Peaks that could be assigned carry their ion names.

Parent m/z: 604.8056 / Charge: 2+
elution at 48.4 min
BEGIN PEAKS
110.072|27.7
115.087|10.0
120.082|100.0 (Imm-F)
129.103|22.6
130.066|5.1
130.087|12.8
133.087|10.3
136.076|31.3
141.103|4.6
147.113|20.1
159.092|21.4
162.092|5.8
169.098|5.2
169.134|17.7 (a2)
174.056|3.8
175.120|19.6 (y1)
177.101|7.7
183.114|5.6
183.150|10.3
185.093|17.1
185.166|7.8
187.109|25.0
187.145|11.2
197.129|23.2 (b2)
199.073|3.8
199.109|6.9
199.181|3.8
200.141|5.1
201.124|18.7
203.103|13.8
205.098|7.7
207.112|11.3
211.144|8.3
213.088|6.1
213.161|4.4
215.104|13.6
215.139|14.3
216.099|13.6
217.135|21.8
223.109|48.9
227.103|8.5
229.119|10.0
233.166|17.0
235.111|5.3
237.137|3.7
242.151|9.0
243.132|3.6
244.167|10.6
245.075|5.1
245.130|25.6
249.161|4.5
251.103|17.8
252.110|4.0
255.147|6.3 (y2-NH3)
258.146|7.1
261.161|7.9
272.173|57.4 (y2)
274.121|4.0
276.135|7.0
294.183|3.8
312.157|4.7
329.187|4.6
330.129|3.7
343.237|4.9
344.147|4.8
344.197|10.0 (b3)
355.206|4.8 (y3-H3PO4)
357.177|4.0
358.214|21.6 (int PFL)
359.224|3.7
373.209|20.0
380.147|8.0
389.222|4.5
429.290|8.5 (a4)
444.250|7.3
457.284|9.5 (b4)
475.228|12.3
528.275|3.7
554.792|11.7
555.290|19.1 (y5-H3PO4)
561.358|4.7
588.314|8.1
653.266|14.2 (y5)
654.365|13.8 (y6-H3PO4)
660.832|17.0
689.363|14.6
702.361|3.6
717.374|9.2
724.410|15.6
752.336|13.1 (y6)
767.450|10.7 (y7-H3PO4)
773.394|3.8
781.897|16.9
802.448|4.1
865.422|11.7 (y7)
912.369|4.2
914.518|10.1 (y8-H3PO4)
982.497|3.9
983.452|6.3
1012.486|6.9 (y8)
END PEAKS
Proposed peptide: VPFLVAET(ph)PR
Confidence: 90%
Molecular formula: C53H86N13O17P
Theoretical neutral mass: 1207.6002 Da
Error: -3.0 ppm
Matched intensity: 31%
Organism: Homo sapiens
Stretches of unproven order: V1-P2, A6-T8

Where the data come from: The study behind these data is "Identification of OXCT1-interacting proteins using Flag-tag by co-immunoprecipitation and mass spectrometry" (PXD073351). Taxon: Homo sapiens. Conditions of this sample: strain: Huh7; material: cells; extract: Flag immunoprecipitate, in-gel trypsin digest. Cleavage enzyme: trypsin. MS2 spectra: HCD, acquired on Q Exactive HF-X.